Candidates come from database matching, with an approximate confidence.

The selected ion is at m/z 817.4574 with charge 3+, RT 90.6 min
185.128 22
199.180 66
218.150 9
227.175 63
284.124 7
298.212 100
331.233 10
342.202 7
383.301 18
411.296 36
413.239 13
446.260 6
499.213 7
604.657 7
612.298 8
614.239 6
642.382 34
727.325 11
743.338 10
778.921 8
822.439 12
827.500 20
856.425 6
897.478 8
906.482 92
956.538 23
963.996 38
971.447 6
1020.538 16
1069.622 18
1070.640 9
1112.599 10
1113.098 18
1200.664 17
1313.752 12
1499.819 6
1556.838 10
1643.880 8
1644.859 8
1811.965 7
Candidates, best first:
1. IIALIDPASGGELMIEGKPVDIAK, confident, 99%
PTMs: none
Precursor mass error: +0.1 ppm
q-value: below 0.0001
From protein: ABC transporter related protein (Pden_1667, A1B2M0)
Taxon: Paracoccus denitrificans
Matched peaks:
- y2, 218.150
- y3, 331.233
- y4, 446.260
- y6, 642.382
- y8, 827.500
- y9, 956.538
- y10, 1069.622
- y11, 1200.664
- y12, 1313.752
- y14, 1499.819
- y15, 1556.838
- y15^2+, 778.921
- y16, 1643.880
- y16^2+, 822.439
- y18, 1811.965
- y18^2+, 906.482
- y19^2+, 963.996
- y20^2+, 1020.538
- y22^2+, 1112.599
- b2, 227.175
- b3, 298.212
- b4, 411.296
- y18-H2O^2+, 897.478
- a2, 199.180
- a4, 383.301
- int. IA, 185.128
- int. DPA, 284.124
- int. LID, 342.202
- int. ALID, 413.239
- int. PASGGE, 499.213
- y22^2+ M+1, 1113.098

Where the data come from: Material from Paracoccus denitrificans SD1 was analysed. Sample conditions: material: cells. Cleavage enzyme: trypsin. Setup: Orbitrap Exploris 480, HCD.